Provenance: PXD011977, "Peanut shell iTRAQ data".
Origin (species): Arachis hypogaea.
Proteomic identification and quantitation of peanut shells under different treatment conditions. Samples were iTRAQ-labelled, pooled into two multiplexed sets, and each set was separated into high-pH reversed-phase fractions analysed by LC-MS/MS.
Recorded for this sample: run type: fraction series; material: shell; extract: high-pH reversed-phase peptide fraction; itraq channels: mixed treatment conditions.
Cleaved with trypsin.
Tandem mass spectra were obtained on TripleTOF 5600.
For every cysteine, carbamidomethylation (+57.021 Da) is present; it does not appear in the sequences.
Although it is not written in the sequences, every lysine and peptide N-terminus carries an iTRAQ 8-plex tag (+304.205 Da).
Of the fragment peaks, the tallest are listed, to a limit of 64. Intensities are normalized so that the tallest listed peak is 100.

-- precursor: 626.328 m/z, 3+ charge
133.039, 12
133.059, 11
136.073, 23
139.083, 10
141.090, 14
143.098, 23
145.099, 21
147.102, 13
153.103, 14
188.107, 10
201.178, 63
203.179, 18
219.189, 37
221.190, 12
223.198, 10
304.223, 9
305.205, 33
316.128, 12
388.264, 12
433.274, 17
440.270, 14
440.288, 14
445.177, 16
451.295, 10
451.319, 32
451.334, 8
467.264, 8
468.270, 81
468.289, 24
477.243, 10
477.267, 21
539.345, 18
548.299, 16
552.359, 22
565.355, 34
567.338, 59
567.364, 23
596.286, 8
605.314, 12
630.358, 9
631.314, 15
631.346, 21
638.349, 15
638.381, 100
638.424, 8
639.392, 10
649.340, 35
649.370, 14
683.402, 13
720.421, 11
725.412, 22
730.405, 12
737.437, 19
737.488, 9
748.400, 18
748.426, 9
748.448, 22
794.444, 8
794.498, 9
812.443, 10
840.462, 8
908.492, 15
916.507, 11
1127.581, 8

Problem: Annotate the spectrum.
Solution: y1+ at 451.319; y2+ at 565.355; b1+ at 468.270; b2+ at 567.338; b3+ at 638.381; b4+ at 737.437; b6+ at 908.492; a1+ at 440.288; a2+ at 539.345; imm Y at 136.073

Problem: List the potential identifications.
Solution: YVAVGNEDCNK (secure)

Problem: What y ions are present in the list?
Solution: y1 and y2.

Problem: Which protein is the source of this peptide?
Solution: non-reducing end alpha-L-arabinofuranosidase (Ahy_A06g028806, A0A445CRN7), residues 377 to 387 (shared; other genes: 1).

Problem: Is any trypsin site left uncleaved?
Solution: Zero missed sites.

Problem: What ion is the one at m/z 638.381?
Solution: m/z 638.381 represents b3+, namely the first 3 residues (YVA), charge 1+.